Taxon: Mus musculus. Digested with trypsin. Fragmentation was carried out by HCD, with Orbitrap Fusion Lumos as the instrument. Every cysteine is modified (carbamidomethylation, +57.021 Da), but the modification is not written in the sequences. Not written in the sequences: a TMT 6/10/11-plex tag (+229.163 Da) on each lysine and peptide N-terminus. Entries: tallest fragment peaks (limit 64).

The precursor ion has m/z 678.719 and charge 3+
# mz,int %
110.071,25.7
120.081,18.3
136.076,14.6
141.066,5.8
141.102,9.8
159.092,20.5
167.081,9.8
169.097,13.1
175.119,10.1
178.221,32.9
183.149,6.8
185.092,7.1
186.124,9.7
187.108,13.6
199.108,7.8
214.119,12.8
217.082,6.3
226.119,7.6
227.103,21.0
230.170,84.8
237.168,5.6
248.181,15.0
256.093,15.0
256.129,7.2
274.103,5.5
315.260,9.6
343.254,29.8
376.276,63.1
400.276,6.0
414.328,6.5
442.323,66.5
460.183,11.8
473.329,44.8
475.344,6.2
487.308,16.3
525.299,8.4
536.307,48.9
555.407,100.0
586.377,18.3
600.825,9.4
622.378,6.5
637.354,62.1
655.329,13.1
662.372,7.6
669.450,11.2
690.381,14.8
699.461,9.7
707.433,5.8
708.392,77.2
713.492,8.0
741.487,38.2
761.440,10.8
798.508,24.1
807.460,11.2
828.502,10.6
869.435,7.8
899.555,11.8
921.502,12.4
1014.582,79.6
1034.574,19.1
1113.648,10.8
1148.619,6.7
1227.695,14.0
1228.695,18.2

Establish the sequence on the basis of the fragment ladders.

Precursor m/z = 678.719, charge = 3+, neutral mass = 2033.135 Da.

With water plus a proton (19.018) as the starting point, the y ladder from the C-terminus reads:
y1 376.276: +357.258 = K(+229.16)
y2 536.307: +160.031 = C(+57.02)
y3 637.354: +101.047 = T
y4 708.392: +71.038 = A
y5 807.460: +99.068 = V
y6 921.502: +114.042 = N
The whole peptide (MH+) lies 1112.64 above the last y ion, matching an unassigned stretch

b ladder, starting at 1.007 for a proton, read from the N-terminus:
b1 343.254: +342.247 = L/I with the terminal +229.16
b2 442.323: +99.069 = V
b3 555.407: +113.084 = L/I
b4 741.487: +186.080 = W
b5 798.508: +57.021 = G
b6 899.555: +101.047 = T
b7 1014.582: +115.027 = D
b8 1113.648: +99.066 = V
b9 1227.695: +114.047 = N

Assigned peptide LVIWGTDVNVATCK, theoretical mass 2033.139 Da. The steps do not tell L from I, so the letters chosen there are not shown by the ladders.

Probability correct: 99%
Fragment annotation: 555.407: b3; 230.170: intact tag; 1014.582: b7; 708.392: y4; 442.323: b2; 376.276: y1; 637.354: y3; 536.307: y2; 741.487: b4; 343.254: b1; 798.508: b5; 159.092: imm(W); 1228.695: b9 13C; 256.093: internal-GTD-H2O; 690.381: y4-H2O; 1227.695: b9; 214.119: internal-VN; 921.502: y6; 899.555: b6; 460.183: internal-WGTD; 807.460: y5; 1113.648: b8; 186.124: internal-VN-CO; 315.260: a1; 713.492: a4; 414.328: a2; 217.082: internal-TD; 274.103: internal-GTD